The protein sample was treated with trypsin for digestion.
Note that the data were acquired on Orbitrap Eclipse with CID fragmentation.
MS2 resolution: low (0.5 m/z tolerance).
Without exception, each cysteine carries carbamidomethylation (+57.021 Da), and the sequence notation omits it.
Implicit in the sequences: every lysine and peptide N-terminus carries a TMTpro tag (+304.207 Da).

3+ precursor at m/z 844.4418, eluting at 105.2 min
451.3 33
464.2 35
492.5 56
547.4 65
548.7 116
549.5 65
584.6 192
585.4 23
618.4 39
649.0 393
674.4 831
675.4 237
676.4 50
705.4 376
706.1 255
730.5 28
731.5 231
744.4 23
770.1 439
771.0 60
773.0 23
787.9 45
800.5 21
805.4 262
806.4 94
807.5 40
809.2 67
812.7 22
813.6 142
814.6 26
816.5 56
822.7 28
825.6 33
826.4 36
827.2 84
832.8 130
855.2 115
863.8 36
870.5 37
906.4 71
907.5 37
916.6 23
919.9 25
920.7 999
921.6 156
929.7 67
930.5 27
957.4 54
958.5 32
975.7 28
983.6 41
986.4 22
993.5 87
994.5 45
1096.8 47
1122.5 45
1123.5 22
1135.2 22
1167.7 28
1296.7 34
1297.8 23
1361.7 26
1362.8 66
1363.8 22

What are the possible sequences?
ELPPELLAEIESTMPLCER
Confidence: almost certain

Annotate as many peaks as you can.
y3 at 464.2 | b2 at 547.4 | b8^2 at 584.6 | y10^2 at 618.4 | b9^2 at 649.0 | y5 at 674.4 | y5 13C at 675.4 | b10^2 at 705.4 | b11^2 at 770.1 | y6 at 805.4 | y6 13C at 806.4 | b12^2 at 813.6 | b13-18^2 at 855.2 | b5 at 870.5 | y7 at 906.4 | y7 13C at 907.5 | b14-18^2 at 920.7 | b14^2 at 929.7 | b6 at 983.6 | y8 at 993.5 | y8 13C at 994.5 | b7 at 1096.8 | y9 at 1122.5 | y9 13C at 1123.5 | b8 at 1167.7 | b9 at 1296.7 | b9 13C at 1297.8

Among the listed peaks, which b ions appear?
b2, b5, b6, b7, b8, b9, b10, b11, b12 and b14.

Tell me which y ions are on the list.
y3, y5, y6, y7, y8, y9 and y10.